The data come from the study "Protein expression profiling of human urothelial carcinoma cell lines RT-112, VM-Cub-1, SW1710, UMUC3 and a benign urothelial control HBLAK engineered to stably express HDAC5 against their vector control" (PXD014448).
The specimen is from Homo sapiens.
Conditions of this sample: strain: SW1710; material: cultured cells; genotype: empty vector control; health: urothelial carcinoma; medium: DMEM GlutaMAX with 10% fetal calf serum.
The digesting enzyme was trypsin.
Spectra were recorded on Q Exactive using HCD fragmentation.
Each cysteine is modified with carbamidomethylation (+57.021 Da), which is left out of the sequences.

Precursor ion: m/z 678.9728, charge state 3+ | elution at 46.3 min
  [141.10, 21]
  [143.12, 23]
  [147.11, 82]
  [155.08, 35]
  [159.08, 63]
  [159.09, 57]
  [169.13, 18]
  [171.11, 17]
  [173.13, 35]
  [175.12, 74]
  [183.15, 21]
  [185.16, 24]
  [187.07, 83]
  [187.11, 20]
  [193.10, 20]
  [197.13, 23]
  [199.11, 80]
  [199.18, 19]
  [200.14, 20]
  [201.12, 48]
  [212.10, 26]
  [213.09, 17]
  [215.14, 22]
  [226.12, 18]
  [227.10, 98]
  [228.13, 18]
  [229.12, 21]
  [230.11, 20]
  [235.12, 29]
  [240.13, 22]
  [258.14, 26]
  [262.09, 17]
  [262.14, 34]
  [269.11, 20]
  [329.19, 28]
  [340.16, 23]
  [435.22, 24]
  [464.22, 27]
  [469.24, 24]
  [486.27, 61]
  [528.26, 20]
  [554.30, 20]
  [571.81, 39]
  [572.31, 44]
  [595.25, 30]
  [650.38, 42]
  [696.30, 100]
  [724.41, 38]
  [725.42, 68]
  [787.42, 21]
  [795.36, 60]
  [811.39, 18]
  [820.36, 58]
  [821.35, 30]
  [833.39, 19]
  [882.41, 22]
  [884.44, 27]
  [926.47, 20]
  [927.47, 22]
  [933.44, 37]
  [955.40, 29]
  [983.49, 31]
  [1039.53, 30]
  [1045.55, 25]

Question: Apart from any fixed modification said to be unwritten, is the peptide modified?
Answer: None.

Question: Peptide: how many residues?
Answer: 17 amino acid residues.

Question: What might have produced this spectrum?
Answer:
1) LYGHGYEIFCVTCNSSK: 0.99

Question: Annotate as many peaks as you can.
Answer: y6 = 696.30, y1 = 147.11, y7 = 795.36, b7 = 820.36, b8 = 933.44, y5 = 595.25, y8 = 955.40, y4 = 435.22, b5 = 528.26

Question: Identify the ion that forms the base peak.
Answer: The m/z 696.30 peak is y6, meaning the last 6 residues (TCNSSK), charge 1+.

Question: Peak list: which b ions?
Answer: b5, b7 and b8.

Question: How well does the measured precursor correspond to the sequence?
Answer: Error in ppm: -0.5 (calculated m/z 678.9731).

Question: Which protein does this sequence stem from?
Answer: Elongator complex protein 2 (ELP2, Q6IA86), residues 563 to 579.